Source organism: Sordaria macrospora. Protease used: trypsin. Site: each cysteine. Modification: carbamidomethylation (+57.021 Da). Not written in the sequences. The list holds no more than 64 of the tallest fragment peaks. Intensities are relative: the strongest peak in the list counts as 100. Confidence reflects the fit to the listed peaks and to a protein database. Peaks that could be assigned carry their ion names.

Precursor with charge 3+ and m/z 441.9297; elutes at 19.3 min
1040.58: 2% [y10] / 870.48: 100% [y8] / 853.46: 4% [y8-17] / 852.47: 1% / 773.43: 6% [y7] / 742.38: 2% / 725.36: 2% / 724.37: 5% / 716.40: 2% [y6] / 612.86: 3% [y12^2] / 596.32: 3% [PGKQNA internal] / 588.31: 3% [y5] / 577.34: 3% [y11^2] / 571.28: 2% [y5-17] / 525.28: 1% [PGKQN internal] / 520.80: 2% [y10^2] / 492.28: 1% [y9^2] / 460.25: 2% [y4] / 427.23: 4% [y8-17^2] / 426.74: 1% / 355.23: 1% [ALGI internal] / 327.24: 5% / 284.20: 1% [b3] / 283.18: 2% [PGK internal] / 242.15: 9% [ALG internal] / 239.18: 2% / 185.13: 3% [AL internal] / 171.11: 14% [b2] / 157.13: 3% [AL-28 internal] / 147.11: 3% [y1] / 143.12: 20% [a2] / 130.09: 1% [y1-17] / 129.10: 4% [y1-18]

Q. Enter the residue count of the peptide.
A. It has 13 residues.

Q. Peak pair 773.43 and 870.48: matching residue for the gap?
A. The interval measures 97.05 and matches proline (P), residue mass 97.05.

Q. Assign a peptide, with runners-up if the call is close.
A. VALGIPGKQNAQK (prob. 0.99)

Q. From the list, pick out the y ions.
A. y1, y4, y5, y6, y7, y8, y9, y10, y11 and y12.

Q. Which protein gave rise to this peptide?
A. 3-oxoacyl-[acyl-carrier-protein] reductase (SMACR_08576, A0A8S8ZXY4), residues 228 to 240.